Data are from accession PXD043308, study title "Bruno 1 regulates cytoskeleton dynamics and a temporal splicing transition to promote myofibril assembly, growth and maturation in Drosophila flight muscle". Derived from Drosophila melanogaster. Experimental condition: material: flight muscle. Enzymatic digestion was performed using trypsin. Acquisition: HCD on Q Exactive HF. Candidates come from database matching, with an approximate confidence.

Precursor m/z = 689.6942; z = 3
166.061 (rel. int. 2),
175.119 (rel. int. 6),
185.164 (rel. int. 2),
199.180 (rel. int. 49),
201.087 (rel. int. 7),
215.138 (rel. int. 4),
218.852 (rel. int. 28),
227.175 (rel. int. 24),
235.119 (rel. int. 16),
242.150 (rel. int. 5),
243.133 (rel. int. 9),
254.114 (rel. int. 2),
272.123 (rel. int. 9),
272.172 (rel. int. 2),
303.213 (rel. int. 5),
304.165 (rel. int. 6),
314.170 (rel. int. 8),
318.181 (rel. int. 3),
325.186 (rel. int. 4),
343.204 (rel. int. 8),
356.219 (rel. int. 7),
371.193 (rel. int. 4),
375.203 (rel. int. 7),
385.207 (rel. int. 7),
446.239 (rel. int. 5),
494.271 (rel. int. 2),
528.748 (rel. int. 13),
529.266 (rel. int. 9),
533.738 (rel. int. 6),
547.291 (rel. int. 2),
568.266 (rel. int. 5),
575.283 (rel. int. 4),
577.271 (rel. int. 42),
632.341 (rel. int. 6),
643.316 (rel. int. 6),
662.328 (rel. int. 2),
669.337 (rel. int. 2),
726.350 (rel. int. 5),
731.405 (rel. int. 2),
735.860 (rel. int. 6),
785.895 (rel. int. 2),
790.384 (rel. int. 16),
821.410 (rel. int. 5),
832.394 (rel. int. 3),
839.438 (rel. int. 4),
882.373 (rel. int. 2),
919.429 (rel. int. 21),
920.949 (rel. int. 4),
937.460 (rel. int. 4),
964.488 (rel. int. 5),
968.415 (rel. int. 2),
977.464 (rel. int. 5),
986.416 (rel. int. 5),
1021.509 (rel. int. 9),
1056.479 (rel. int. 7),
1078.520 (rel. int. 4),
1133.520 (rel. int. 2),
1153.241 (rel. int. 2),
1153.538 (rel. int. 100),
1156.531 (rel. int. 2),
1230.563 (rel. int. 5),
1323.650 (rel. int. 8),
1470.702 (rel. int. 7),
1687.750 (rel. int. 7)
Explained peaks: {"1153.538": "y10", "199.180": "a2", "577.271": "y10 2+", "227.175": "b2", "919.429": "y8", "235.119": "internal PH", "790.384": "y7", "528.748": "y9 2+", "243.133": "internal LE", "272.123": "internal EAA", "529.266": "y5", "314.170": "internal LEA", "343.204": "y3", "1323.650": "y12", "1470.702": "y13", "375.203": "internal AVFG", "1056.479": "y9", "201.087": "internal EA", "385.207": "internal LEAA", "356.219": "b3", "304.165": "internal VFG", "735.860": "y13 2+", "643.316": "y6", "175.119": "y1", "568.266": "y10-H2O 2+", "242.150": "internal AAV", "215.138": "internal LE-CO", "371.193": "internal EAAV", "920.949": "y17 2+", "318.181": "internal AVF", "254.114": "internal EAA-H2O", "272.172": "y2", "662.328": "y12 2+"}
ID: ILEAAVFGIPHEFNGEAPR
Estimated confidence: near certain
PTMs: none; Elemental formula: C95H143N25O27; Calculated monoisotopic mass: 2066.0585 Da; Explained intensity: 75%; Bond coverage: 13 of 18; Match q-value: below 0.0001; From protein: Luciferin 4-monooxygenase (pdgy, Q9VXZ8); Species: Drosophila melanogaster; Precursor neutral mass: 2066.061 Da